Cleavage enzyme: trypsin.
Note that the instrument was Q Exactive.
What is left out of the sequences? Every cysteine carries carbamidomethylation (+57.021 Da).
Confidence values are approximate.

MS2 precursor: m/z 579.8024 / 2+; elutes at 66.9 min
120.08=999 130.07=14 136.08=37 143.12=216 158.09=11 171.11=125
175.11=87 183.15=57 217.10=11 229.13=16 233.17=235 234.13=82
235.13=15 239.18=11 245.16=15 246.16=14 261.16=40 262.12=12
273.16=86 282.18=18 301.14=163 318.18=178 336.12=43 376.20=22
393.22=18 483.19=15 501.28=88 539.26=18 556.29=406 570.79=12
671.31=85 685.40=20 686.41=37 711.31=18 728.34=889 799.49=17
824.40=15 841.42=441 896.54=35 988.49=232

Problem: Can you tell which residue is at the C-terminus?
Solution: R (arginine).

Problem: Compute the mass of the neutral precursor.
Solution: Multiplying (m/z − 1.00728) by 2 gives a neutral mass of 1157.590 Da.

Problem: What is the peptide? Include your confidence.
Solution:
1. GLFLGDYFAR 0.99

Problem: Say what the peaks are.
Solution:
mz,ion
246.16,y_2 +AR
393.22,y_3 +F
556.29,y_4 +Y
671.31,y_5 +D
728.34,y_6 +G
841.42,y_7 +L
988.49,y_8 +F
171.11,b_2 +GL
318.18,b_3 +F
158.09,y_1-NH3
229.13,y_2-NH3
376.20,y_3-NH3
539.26,y_4-NH3
711.31,y_6-NH3
824.40,y_7-NH3
143.12,a_2
570.79,p-H2O 2+
233.17,internal LF-CO
261.16,internal LF
336.12,internal GDY
483.19,internal GDYF
120.08,Imm-F
136.08,Imm-Y

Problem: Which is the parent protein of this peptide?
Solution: Dcp, peptidyl-dipeptidase Dcp (dcp, Q578Z9), residues 411 to 420.